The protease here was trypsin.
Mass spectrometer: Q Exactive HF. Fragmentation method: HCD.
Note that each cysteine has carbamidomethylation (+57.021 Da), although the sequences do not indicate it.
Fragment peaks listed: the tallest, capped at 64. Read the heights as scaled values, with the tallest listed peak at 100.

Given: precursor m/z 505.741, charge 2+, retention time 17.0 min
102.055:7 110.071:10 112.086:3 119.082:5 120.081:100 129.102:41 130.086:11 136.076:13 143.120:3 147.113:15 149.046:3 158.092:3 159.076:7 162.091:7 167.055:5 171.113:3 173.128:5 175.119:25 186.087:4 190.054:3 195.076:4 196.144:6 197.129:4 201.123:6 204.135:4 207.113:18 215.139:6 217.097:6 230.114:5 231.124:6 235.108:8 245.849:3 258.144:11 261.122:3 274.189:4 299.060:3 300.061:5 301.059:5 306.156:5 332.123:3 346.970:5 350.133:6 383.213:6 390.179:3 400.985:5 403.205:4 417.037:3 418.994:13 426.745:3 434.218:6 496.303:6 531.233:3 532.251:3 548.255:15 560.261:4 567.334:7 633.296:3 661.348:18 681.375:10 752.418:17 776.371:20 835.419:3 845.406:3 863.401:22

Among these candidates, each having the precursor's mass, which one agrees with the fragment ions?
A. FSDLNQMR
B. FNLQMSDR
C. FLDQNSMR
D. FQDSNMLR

It's A: FSDLNQMR.

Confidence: secure
Peak identities:
Imm-F	120.08
y1+	175.12
y7+	863.40
y6+	776.37
y5+	661.35
a2+	207.11
y4+	548.26
b2+	235.11
b3+	350.13
y3+	434.22
b2-H2O+	217.10
y2+	306.16
y4-NH3+	531.23
y7-H2O+	845.41
b3-H2O+	332.12
y1-NH3+	158.09
Imm-R-NH3	112.09